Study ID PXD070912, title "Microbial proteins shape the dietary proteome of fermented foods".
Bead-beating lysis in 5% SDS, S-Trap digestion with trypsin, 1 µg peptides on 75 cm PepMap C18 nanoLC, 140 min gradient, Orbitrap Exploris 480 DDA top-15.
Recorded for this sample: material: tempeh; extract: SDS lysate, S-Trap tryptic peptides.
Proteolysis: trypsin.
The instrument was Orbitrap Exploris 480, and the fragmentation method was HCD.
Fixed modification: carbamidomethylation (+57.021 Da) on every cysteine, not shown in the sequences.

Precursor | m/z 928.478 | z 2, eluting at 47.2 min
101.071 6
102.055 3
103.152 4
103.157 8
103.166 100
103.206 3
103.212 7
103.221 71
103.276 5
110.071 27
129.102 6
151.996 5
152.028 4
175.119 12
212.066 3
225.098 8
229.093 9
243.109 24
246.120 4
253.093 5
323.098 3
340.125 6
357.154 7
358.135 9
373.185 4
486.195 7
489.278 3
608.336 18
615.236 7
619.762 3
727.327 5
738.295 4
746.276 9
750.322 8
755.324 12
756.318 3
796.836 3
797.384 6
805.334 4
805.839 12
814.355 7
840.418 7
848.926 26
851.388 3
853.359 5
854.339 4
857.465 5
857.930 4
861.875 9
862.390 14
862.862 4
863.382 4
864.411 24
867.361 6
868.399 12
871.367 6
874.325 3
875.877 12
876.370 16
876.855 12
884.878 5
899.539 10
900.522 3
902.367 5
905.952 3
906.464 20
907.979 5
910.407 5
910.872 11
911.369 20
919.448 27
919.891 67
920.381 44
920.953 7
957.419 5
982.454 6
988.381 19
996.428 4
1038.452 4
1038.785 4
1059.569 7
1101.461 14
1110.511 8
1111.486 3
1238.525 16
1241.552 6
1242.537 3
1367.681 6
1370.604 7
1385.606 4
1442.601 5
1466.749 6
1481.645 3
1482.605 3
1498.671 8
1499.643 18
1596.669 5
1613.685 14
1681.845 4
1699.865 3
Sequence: AAPTGNERCPLTVVQSR
Assignment confidence: 90%
Alternative assignments: none
Modified residues: only the fixed ones; Formula: C76H130N26O26S; Calculated mass: 1854.9370 Da; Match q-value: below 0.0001; Neutral mass: 1854.941 Da
Peak labels: 101.071 (Q immonium), 102.055 (E immonium), 175.119 (y1), 373.185 (y3-17), 489.278 (y4), 608.336 (y10^2+), 797.384 (b8), 848.926 (y15-17^2+), 899.539 (y8), 957.419 (b9), 1059.569 (y9), 1367.681 (b13), 1466.749 (b14), 1681.845 (b16)
Further peaks fit a co-eluting peptide: NNQGGFHLNQMEQDHS [z=2] - 229.093 (b2), 243.109 (y2), 357.154 (b3), 358.135 (y3), 486.195 (y4), 615.236 (y5), 746.276 (y6), 755.324 (b7), 982.454 (b9), 988.381 (y8), 1101.461 (y9), 1110.511 (b10), 1238.525 (y10), 1241.552 (b11), 1499.643 (y13), 1613.685 (b14)